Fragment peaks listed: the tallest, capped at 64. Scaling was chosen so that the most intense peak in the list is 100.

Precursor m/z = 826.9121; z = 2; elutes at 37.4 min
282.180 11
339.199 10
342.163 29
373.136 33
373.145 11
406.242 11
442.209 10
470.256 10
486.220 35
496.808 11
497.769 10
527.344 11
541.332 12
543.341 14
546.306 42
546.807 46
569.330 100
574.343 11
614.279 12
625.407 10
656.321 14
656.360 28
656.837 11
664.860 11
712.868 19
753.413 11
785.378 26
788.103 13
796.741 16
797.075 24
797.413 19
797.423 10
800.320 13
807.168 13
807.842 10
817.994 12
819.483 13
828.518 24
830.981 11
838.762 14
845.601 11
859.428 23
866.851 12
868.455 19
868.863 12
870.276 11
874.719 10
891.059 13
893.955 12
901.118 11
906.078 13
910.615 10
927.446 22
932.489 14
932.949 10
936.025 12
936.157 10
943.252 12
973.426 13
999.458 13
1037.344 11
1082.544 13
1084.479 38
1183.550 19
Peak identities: {"785.378": "y5", "1084.479": "y8", "1183.550": "y9", "656.321": "y10^2+", "712.868": "y11^2+", "342.163": "b3", "470.256": "b4", "569.330": "b5", "656.360": "b6", "753.413": "b7", "868.455": "b8", "541.332": "a5"}
Assignment: [+42.0106]-GEIKVSPDYNWFR
ID confidence: 99%
PTMs: acetylation on the N-terminus | Calculated mass: 1651.7995 Da | Mass error: +6.2 ppm | Bond coverage: 7 of 12 | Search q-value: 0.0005 | From protein: Maspardin (Spg21, Q9CQC8) | Position in protein: 2-14 | Species: Mus musculus | Order taken from the database: G1-E2, Y9-R13

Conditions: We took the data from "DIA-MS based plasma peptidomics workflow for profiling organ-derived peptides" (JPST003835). The specimen is from Mus musculus. Sample conditions: material: cerebellum; extract: endogenous peptide extract. The peptides went into the measurement without being digested by a protease. For these measurements the instrument was timsTOF HT.